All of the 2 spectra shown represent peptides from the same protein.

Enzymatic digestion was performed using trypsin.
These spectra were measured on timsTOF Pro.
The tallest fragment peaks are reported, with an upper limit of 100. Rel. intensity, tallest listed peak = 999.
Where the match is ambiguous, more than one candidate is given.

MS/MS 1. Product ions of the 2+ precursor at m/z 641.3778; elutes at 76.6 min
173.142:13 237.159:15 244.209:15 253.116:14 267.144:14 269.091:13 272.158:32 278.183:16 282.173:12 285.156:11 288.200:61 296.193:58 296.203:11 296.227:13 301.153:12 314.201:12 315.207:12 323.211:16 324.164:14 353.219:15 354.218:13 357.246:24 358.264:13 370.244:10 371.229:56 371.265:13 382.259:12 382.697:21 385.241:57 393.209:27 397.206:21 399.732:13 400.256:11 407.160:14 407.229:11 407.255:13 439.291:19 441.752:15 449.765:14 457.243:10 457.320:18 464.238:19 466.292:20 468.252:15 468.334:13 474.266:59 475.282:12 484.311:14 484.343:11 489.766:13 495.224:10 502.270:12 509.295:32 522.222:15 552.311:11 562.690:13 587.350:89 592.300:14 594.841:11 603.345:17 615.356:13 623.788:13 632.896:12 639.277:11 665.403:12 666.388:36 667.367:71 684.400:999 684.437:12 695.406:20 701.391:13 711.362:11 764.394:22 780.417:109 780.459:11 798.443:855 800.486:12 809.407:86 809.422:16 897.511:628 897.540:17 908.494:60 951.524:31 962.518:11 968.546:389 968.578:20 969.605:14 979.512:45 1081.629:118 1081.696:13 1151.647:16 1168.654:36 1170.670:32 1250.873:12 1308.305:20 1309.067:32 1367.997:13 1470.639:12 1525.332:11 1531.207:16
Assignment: LSLAVNPLGELR (0.99)
Assigned peaks: 272.158 [int(SLA)], 285.156 [int(AVN)], 288.200 [y2], 296.193 [b3-H2O], 314.201 [b3], 357.246 [a4], 371.229 [int(SLAV)], 385.241 [b4], 397.206 [int(PLGE)], 457.243 [y4-NH3], 474.266 [y4], 484.311 [b5], 587.350 [y5], 666.388 [y6-H2O], 667.367 [y6-NH3], 684.400 [y6], 695.406 [b7], 798.443 [y7], 897.511 [y8], 951.524 [y9-NH3], 968.546 [y9], 1081.629 [y10], 1151.647 [y11-NH3], 1168.654 [y11]

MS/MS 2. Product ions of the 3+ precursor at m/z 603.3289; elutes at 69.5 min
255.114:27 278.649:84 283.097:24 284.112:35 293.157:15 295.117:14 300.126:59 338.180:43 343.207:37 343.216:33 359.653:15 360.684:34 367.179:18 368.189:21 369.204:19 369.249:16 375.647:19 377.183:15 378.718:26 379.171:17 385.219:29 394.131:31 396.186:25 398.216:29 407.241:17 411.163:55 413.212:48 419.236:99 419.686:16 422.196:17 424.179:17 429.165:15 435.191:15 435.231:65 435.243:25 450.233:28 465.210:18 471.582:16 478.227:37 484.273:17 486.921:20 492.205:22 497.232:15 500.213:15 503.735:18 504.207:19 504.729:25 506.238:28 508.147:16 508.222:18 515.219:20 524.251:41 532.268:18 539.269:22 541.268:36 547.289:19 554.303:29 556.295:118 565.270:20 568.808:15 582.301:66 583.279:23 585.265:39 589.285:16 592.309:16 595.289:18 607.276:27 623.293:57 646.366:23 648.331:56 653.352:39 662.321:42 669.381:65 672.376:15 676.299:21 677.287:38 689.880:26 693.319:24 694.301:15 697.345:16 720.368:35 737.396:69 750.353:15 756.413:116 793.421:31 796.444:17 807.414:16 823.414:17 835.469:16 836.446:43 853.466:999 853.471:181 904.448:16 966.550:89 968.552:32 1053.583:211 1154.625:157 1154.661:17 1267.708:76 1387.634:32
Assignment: LQGNQLTSLPSLHFPR (0.99)
Assigned peaks: 278.649 [y4++], 300.126 [int(QGN)], 338.180 [int(SLH)], 378.718 [y6++], 385.219 [a4], 396.186 [b4-NH3], 398.216 [int(LHF)], 413.212 [b4], 419.236 [y3], 435.231 [int(PSLH)], 524.251 [b5-NH3], 539.269 [y4-NH3], 541.268 [b5], 556.295 [y4], 568.808 [y10-H2O++], 582.301 [int(PSLHF)], 669.381 [y5], 689.880 [y12-NH3++], 737.396 [b7-H2O], 756.413 [y6], 835.469 [y7-H2O], 836.446 [y7-NH3], 853.466 [y7], 966.550 [y8], 1053.583 [y9], 1154.625 [y10], 1267.708 [y11]

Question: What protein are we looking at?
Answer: Vasorin a (LOC116042877, A0A8C9WWI9, Sander lucioperca).

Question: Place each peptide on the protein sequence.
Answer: LQGNQLTSLPSLHFPR (150-165), LSLAVNPLGELR (241-252).

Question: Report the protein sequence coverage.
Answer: 28/709 residues (4%).